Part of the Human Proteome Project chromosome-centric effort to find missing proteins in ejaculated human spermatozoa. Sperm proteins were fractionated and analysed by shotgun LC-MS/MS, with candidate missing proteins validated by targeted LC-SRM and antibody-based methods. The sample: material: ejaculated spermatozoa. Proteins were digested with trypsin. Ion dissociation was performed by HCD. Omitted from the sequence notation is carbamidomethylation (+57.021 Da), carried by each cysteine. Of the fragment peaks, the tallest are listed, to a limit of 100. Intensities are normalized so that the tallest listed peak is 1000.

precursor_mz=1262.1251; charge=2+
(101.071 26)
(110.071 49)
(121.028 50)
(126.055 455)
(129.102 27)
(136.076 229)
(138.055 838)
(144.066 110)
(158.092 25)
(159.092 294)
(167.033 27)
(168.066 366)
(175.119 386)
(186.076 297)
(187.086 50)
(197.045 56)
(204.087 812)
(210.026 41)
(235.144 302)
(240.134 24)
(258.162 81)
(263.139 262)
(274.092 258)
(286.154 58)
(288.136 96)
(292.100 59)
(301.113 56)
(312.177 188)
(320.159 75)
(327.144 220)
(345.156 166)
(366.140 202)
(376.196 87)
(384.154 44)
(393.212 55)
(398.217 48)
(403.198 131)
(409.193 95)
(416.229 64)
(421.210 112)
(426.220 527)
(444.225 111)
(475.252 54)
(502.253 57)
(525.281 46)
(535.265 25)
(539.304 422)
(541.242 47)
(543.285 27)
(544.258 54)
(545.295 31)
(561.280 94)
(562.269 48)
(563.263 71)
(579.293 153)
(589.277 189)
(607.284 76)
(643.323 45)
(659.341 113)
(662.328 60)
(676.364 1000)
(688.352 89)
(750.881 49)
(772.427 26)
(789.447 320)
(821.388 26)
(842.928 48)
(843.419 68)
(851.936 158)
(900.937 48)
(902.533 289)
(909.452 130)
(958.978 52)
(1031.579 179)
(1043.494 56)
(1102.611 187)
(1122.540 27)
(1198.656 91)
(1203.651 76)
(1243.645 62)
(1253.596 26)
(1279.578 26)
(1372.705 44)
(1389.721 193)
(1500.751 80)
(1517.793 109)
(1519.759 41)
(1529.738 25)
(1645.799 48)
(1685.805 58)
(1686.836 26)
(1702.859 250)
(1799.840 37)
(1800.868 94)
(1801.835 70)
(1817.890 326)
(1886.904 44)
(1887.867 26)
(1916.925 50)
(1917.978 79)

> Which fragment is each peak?
y1: 175.119
y2: 312.177
y3: 426.220
y4: 539.304
y5: 676.364
y6: 789.447
y7: 902.533
y8: 1031.579
y9: 1102.611
y10: 1203.651
y12: 1389.721
y13: 1517.793
y15: 1702.859
y15++: 851.936
y16: 1817.890
y16++: 909.452
y17++: 958.978
b2: 263.139
b3: 320.159
b4: 421.210
b5: 607.284
b7: 821.388
y1-NH3: 158.092
y3-NH3: 409.193
y5-NH3: 659.341
y6-NH3: 772.427
y11-NH3: 1243.645
y12-NH3: 1372.705
y13-NH3: 1500.751
y13-NH3++: 750.881
y15-H2O++: 842.928
y15-NH3++: 843.419
y16-NH3: 1800.868
y16-NH3++: 900.937
y20-NH3++: 1122.540
b4-H2O: 403.198
b5-H2O: 589.277
b6-H2O: 688.352
a2: 235.144
a4: 393.212
a5: 579.293
p-NH3++: 1253.596
int. WV-CO: 258.162
int. WV: 286.154
int. TW: 288.136
int. N[Deamidated]GQ: 301.113
int. GTW-H2O: 327.144
int. GTW: 345.156
int. VGTW: 444.225
int. HLNH: 502.253
imm. Q: 101.071
imm. H: 110.071
imm. Y: 136.076
imm. W: 159.092

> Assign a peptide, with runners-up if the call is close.
* YVGTWVN[Deamidated]GQQEGTAELIHLNHR - 99%

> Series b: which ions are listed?
b2, b3, b4, b5 and b7.

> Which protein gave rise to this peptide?
Radial spoke head 1 homolog (RSPH1, Q8WYR4), residues 137 to 158.

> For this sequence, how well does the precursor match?
From the calculated m/z, 1262.1224, an error of +2.1 ppm follows.

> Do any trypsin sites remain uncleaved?
It has none.